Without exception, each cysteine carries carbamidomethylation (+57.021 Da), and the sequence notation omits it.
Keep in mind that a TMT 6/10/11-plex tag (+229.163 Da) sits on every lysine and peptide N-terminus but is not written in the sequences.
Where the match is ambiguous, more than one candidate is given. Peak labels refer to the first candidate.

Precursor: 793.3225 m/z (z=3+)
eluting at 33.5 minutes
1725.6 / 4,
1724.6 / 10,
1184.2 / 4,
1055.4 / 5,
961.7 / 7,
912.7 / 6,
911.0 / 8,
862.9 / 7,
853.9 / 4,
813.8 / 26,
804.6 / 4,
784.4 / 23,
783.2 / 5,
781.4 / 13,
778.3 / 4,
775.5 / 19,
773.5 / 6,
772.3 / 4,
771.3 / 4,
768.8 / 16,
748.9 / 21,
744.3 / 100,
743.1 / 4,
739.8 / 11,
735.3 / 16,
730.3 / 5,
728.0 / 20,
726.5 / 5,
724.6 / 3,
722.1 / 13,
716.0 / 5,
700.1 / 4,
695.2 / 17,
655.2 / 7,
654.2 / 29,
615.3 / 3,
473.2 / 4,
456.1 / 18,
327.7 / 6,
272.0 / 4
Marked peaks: 272.0 (y2) | 327.7 (y6++) | 456.1 (y4) | 654.2 (y6) | 655.2 (y6 13C) | 724.6 (b10-H2O++) | 726.5 (y12++) | 768.8 (y13-NH3++ or y13-H2O++) | 783.2 (y7) | 813.8 (b12-H3PO4++) | 853.9 (b12-H2O++) | 912.7 (b14-H3PO4++) | 1055.4 (b7) | 1184.2 (b8) | 1724.6 (b12) | 1725.6 (b12 13C)
Assignment: ELES(ph)GTEES(ph)DEEPTPSPR
Confidence: fair, 75%
Not ruled out: ELESGT(ph)EES(ph)DEEPTPSPR (speculative, 20%)

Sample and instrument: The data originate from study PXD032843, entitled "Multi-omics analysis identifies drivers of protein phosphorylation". The specimen is from Mus musculus. Sample details: strain: Collaborative Cross strains (mixed in multiplex); material: liver; treatment: fasted 6 hours; extract: Fe-NTA phosphopeptide enrichment; multiplexed samples: male and female mice of 58 Collaborative Cross strains plus pooled reference. The proteins had been digested by trypsin. Dissociation method: CID. The fragment scans are low resolution (about ±0.5 m/z).